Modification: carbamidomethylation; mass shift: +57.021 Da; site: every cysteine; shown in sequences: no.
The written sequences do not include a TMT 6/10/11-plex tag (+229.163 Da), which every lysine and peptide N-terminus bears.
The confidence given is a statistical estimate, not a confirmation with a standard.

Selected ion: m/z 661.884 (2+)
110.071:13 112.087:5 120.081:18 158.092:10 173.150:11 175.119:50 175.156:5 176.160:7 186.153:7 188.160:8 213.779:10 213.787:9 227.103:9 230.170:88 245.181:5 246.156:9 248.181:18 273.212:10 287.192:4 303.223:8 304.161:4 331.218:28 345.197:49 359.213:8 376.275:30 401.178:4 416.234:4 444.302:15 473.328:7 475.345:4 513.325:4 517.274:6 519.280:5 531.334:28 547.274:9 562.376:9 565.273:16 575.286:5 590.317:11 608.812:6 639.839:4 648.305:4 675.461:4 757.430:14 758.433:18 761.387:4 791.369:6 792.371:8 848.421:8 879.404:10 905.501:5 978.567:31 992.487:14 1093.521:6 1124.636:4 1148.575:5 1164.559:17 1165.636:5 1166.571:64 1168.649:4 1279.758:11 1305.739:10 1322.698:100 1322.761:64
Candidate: N[+0.9840]SSELSVK
Probability: 0.55
Could also be: nothing close
Precursor neutral mass: 1321.753 Da
Fragment assignments: 376.275: y1, 475.345: y2, 562.376: y3, 675.461: y4, 978.567: y7, 345.197: b1, 648.305: b4, 761.387: b5, 848.421: b6, 1322.761: prec, 230.170: cleaved tag

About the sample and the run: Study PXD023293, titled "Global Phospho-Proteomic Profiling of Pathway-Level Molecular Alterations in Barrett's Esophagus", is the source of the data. Organism of origin: Homo sapiens. The sample: material: esophageal biopsy; multiplexed: Barrett's esophagus, paired adjacent normal and non-Barrett's control biopsies. Digested with trypsin. Tandem mass spectra were obtained on Q Exactive HF-X. Where isotope peaks gave a fragment's charge, it was converted to its singly charged m/z.